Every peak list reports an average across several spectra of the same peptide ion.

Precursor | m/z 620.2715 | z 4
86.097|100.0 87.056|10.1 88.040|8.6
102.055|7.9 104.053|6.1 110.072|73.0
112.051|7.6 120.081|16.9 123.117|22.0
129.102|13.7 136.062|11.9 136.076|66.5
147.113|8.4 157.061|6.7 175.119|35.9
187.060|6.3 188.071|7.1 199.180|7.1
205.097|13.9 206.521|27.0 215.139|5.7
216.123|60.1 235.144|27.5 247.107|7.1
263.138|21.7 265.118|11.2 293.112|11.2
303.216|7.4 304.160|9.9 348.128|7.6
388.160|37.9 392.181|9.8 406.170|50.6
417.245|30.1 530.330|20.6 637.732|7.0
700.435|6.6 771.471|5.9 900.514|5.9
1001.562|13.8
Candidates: {"VYEY[Phospho]NADSASC[Carbamidomethyl]HTEAGLILER": "40%", "VYEYNADS[Phospho]ASC[Carbamidomethyl]HTEAGLILER": "35%", "VYEYNADSAS[Phospho]C[Carbamidomethyl]HTEAGLILER": "25%"}
Localization is not certain.
Fragment annotation, taking the likeliest candidate: 86.097 = Imm-L/I, 87.056 = Imm-N, 88.040 = Imm-D, 102.055 = Imm-E, 110.072 = Imm-H, 136.076 = Imm-Y, 175.119 = y1, 235.144 = a2, 263.138 = b2, 265.118 = int. YE-CO, 293.112 = int. YE, 304.160 = y2, 392.181 = b3, 417.245 = y3, 530.330 = y4, 700.435 = y6, 771.471 = y7, 900.514 = y8, 1001.562 = y9

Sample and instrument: Sample: Escherichia coli. Fragmented using HCD.